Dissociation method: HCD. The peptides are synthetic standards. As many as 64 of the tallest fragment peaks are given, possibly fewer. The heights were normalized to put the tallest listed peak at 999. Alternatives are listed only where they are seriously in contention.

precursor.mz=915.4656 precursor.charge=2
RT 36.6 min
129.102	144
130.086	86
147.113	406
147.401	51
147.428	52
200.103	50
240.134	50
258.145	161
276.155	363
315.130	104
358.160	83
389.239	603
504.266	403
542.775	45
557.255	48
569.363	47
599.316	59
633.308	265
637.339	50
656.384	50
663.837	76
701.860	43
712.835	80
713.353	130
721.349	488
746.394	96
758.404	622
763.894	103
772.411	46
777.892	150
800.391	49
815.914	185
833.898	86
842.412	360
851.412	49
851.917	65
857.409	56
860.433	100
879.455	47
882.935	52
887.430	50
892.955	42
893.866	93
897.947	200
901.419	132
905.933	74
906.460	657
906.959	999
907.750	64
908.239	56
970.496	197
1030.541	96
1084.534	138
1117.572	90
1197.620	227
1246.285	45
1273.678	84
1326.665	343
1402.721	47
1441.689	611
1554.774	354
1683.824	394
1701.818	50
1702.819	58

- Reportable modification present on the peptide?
  No, nothing to report.

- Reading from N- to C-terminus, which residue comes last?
  Lysine, K.

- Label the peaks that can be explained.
  y1-H2O = 129.102; y1-NH3 = 130.086; y1 = 147.113; b2 = 200.103; y2-H2O = 258.145; y2 = 276.155; b3 = 315.130; int. DLE = 358.160; y3 = 389.239; y4 = 504.266; b10++ = 542.775; b5 = 557.255; b11++ = 599.316; y5 = 633.308; y11++ = 637.339; b12++ = 663.837; y12++ = 701.860; b13-NH3++ = 712.835; b6 = 713.353; b13++ = 721.349; y6 = 746.394; y13++ = 758.404; b14++ = 777.892; b7 = 800.391; y14++ = 815.914; b15-NH3++ = 833.898; b15++ = 842.412; b8 = 857.409; y7 = 860.433; parent-H2O++ = 906.460; parent-NH3++ = 906.959; b9 = 970.496; y9 = 1030.541; b10 = 1084.534; y10 = 1117.572; b11 = 1197.620; y11 = 1273.678; b12 = 1326.665; y12 = 1402.721; b13 = 1441.689; b14 = 1554.774; b15 = 1683.824

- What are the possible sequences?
  AQDLERSGLNIEDLEK
Reliability: confident

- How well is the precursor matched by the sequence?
  Referenced to the computed m/z of 915.4656, the error is 0.0 ppm.

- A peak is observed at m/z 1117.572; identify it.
  m/z 1117.572 = y10; the last 10 residues (SGLNIEDLEK), charge 1+.